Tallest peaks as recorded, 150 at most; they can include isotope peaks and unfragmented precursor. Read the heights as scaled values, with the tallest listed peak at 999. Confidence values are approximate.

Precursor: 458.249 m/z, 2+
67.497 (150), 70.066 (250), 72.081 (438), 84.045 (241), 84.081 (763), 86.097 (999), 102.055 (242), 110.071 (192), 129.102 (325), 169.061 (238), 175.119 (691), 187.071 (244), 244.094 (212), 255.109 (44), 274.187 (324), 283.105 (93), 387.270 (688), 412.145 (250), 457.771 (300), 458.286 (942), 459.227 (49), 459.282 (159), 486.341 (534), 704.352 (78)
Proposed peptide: EGGGEVLVR, probability 99%
Modifications: none; Formula: C38H66N12O14; Calculated monoisotopic mass: 914.4821 Da; Matched intensity: 61%; Source protein: Siroheme synthase (cysG, Q88FT3); Protein's organism: Pseudomonas putida; Residues whose order the peaks leave open: E1-G2, G4-E5
Ion assignments: [(175.119, "y1 +R"), (274.187, "y2 +V"), (387.270, "y3 +L"), (486.341, "y4 +V"), (187.071, "b2 +EG"), (244.094, "b3 +G"), (169.061, "b2-H2O"), (283.105, "b4-H2O"), (412.145, "b5-H2O"), (102.055, "a1"), (72.081, "Imm-V"), (84.045, "Imm-E-H2O"), (86.097, "Imm-L/I")]

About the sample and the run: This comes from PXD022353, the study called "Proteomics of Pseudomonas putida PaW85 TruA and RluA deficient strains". The sample is from Pseudomonas putida KT2440. Proteins were cut into peptides with trypsin. Instrument = LTQ Orbitrap XL.